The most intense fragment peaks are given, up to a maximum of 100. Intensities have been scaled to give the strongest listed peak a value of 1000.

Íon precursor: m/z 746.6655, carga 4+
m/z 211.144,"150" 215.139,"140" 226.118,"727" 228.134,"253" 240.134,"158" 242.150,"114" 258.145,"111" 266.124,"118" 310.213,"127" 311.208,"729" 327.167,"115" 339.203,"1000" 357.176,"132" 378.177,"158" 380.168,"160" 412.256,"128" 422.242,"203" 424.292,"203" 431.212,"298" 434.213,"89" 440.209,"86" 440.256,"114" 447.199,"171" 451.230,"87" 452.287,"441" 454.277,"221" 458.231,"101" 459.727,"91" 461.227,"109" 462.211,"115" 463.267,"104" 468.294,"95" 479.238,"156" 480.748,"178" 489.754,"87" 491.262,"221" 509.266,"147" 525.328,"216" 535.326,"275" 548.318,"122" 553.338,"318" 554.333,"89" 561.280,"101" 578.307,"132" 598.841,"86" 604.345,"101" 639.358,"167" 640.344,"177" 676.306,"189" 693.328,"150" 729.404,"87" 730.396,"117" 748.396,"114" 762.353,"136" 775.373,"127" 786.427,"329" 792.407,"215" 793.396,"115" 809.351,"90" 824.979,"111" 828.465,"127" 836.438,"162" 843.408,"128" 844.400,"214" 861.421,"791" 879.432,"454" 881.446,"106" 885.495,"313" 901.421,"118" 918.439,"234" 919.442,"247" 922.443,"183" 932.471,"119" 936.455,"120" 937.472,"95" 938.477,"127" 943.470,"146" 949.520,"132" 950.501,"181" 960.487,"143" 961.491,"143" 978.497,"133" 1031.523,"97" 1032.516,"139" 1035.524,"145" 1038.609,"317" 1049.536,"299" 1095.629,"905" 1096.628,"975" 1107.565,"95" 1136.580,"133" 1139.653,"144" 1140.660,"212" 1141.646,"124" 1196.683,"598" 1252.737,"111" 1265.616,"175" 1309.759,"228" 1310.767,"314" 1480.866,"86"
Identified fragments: y3 (454.28), y5 (639.36), y6 (786.43), y7 (885.50), y9 (1095.63), y9^2+ (548.32), y10 (1196.68), y10^2+ (598.84), y11 (1309.76), y21^2+ (1096.63), b3 (380.17), b4 (479.24), b5 (578.31), b6 (693.33), b7 (792.41), b8 (879.43), b9 (978.50), b9^2+ (489.75), b10 (1049.54), b4-H2O (461.23), b4-NH3 (462.21), b5-NH3 (561.28), b6-NH3 (676.31), b7-NH3 (775.37), b8-H2O (861.42), b8-H2O^2+ (431.21), b9-H2O (960.49), b9-H2O^2+ (480.75), b10-H2O (1031.52), b10-NH3 (1032.52), a9 (950.50), int. PAG (226.12), int. SVA-H2O (240.13), int. AGL (242.15), int. SVA (258.15), int. PIV (310.21), int. TPAG (327.17), int. PAGL (339.20), int. STPA (357.18), int. HVVD (451.23), int. PAGLI (452.29), int. PAGLIT (553.34), b9-H2O iso1 (961.49), y11 iso1 (1310.77)
Proposed sequence: QNHVVDVSVAVSTPAGLITPIVFNAH[+57.0215]IK
Est. probability: 70%
Measured neutral mass: 2982.633 Da

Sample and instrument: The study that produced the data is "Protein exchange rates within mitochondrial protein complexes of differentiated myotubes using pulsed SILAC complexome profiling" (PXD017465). The sample analysed here came from Mus musculus. Mitochondria isolated, digitonin-solubilised, blue native PAGE, 48 gel slices, in-gel trypsin digestion, LC-MS/MS on Q Exactive, MaxQuant iBAQ. Conditions of this sample: strain: C2C12; material: differentiated myotubes, mitochondrial fraction; treatment: pulsed SILAC heavy arginine and lysine; time: 7 hours labelling. Enzyme: trypsin. Peptides were fragmented with HCD and the spectra were recorded on Q Exactive.